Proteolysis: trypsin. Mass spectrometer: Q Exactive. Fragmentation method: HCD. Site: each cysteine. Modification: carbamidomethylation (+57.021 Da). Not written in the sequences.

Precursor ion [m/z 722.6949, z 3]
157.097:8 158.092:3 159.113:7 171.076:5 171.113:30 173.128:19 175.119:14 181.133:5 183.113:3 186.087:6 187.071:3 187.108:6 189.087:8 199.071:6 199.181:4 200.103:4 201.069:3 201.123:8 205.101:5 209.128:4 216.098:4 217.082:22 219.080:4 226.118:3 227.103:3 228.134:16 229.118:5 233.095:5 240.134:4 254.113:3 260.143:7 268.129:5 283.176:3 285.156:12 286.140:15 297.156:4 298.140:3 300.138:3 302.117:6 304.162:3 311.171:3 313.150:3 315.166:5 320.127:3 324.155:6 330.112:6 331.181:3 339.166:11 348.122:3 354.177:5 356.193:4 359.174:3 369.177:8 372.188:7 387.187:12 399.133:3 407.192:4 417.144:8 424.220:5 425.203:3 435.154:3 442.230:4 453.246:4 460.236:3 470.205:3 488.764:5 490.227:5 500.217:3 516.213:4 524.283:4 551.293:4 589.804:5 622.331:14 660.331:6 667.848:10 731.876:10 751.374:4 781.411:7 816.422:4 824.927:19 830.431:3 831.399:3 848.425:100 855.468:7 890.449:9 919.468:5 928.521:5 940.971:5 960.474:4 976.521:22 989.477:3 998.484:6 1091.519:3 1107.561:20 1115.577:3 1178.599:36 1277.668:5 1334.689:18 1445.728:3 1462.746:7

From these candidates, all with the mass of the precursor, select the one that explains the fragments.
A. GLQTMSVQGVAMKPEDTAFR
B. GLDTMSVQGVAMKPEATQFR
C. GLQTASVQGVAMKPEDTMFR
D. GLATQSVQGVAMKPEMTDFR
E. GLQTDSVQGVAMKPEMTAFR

Candidate B: GLDTMSVQGVAMKPEATQFR. Count of matched b and y ions: 3 for A, 23 for B, 4 for C, 4 for D and 3 for E.

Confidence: near certain
Explained peaks: 157.10 -> GV internal, 158.09 -> y1-NH3, 159.11 -> SV-CO internal, 171.11 -> b2, 175.12 -> y1, 186.09 -> QG internal, 187.11 -> SV internal, 189.09 -> DT-CO internal, 199.07 -> DT-H2O internal, 201.07 -> MS-H2O internal, 201.12 -> LD-CO internal, 205.10 -> TM-CO internal, 217.08 -> DT internal, 219.08 -> MS internal, 227.10 -> PE internal, 228.13 -> VQ internal, 229.12 -> LD internal, 233.10 -> TM internal, 260.14 -> MK internal, 268.13 -> b3-H2O, 285.16 -> VQG internal, 286.14 -> b3, 297.16 -> SVQ-H2O internal, 298.14 -> PEA internal, 302.12 -> TMS-H2O internal, 315.17 -> SVQ internal, 320.13 -> TMS internal, 330.11 -> DTM-H2O internal, 331.18 -> AMK internal, 348.12 -> DTM internal, 356.19 -> QGVA internal, 359.17 -> GVAM internal, 369.18 -> b4-H2O, 372.19 -> SVQG internal, 387.19 -> b4, 435.15 -> DTMS internal, 488.76 -> y8(2+), 500.22 -> b5-H2O, 551.29 -> y4, 589.80 -> y10(2+), 622.33 -> y5, 667.85 -> y12(2+), 731.88 -> y13(2+), 751.37 -> y6, 781.41 -> y14(2+), 816.42 -> y15-NH3(2+), 824.93 -> y15(2+), 831.40 -> y7-NH3, 848.43 -> y7, 890.45 -> y16(2+), 940.97 -> y17(2+), 976.52 -> y8, 989.48 -> y18-H2O(2+), 998.48 -> y18(2+), 1107.56 -> y9, 1178.60 -> y10, 1277.67 -> y11, 1334.69 -> y12, 1445.73 -> y13-NH3, 1462.75 -> y13